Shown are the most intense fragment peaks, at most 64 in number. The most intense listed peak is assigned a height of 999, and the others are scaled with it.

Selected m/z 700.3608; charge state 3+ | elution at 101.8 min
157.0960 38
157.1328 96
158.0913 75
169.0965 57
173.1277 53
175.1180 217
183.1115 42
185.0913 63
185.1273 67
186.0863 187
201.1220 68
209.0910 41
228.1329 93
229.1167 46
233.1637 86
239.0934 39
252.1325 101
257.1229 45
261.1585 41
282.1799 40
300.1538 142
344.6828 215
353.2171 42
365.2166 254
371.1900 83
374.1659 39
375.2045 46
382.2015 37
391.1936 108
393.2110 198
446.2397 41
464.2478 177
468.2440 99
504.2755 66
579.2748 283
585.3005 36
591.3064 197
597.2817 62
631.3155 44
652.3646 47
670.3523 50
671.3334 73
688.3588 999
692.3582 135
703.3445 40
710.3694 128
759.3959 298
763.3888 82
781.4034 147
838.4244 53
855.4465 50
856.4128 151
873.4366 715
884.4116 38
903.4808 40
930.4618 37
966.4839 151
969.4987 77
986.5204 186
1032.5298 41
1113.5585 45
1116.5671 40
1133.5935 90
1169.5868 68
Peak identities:
157.10 int. PS-CO
157.13 int. AL-CO
158.09 y1-NH3
169.10 int. PA
173.13 int. SL-CO
175.12 y1
183.11 int. SL-H2O
185.09 int. PS
185.13 int. AL
186.09 int. GQ
201.12 int. SL
209.09 b2-H2O
228.13 int. LN
229.12 int. DL
233.16 int. FL-CO
257.12 int. AGQ
261.16 int. FL
282.18 int. PAL
300.15 int. LAD
344.68 y6 2+
353.22 int. PALA
371.19 int. ALAD
374.17 y3-NH3
391.19 y3
393.21 b4-H2O
446.24 int. GQFL
464.25 b5-H2O
468.24 int. PALAD
504.28 y4
579.27 b6-H2O
591.31 y5
597.28 b6
670.35 y6-H2O
671.33 y6-NH3
688.36 y6
692.36 b7-H2O
710.37 b7
759.40 y7
763.39 b8-H2O
781.40 b8
838.42 b9
856.41 y8-NH3
873.44 y8
966.48 b10
969.50 y9-NH3
986.52 y9
1113.56 b11
1116.57 y10-NH3
1133.59 y10
Match: EPALADLAGQFLNAPSLSER
Certainty: almost certain, 99%
Elemental formula: C92H147N25O31 | Mass error: -4.2 ppm | Bond coverage: 13 of 19 | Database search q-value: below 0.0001 | Source protein: Polymerase nucleotidyl transferase domain-containing protein (NITMOv2_1696, A0A0K2GAX1) | Protein positions: 219-238 | Observed mass: 2098.061 Da | Order not fixed by the main ion series: E1-D6, S18-E19

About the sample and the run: This one is from Nitrospira moscoviensis. Sample conditions: run type: fraction series; strain: M-1; genome: NZ_CP011801.1; material: cells; medium: NOB mineral salts medium with nitrite; setting: membrane bioreactor, steady state; extract: soluble protein fraction, high pH reversed-phase fractionated; fraction: high pH fraction 6. Protease for the digest: trypsin. Analysis was carried out on Q Exactive.